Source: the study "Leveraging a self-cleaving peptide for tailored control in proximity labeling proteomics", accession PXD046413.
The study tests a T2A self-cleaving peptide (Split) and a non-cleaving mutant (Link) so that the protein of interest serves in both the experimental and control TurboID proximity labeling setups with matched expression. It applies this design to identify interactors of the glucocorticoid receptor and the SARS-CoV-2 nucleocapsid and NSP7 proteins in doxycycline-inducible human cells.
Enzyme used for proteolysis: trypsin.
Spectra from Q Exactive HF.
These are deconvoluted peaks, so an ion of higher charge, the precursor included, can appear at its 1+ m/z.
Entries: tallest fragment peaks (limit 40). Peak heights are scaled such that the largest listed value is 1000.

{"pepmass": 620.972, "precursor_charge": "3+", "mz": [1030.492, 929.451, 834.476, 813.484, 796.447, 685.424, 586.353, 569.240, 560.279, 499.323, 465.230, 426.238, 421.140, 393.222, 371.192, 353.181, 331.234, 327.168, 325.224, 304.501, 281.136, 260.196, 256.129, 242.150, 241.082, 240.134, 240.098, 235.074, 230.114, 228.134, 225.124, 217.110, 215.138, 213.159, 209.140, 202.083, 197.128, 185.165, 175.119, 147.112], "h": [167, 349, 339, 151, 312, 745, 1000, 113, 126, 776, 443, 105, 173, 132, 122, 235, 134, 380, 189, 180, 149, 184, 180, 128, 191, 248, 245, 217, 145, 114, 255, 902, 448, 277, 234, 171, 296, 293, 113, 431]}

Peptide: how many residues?
A total of 17 residues.

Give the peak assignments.
y1 +K (147.112); y2 +I (260.196); y3 +A (331.234); y5 +PA (499.323); y6 +S (586.353); y7 +V (685.424); y8 +Q (813.484); b3 +ELQ (371.192); b2-H2O (225.124); b3-H2O (353.181); a2 (215.138); QV internal (228.134); SM(ox) internal (235.074); PAA internal (240.134); LQ internal (242.150); SPA internal (256.129); SPAA internal (327.168); SM(ox)AD internal (421.140)

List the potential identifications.
ELQSM(ox)ADQEQVSPAAIK
Estimated confidence: very high
Other contenders: nothing close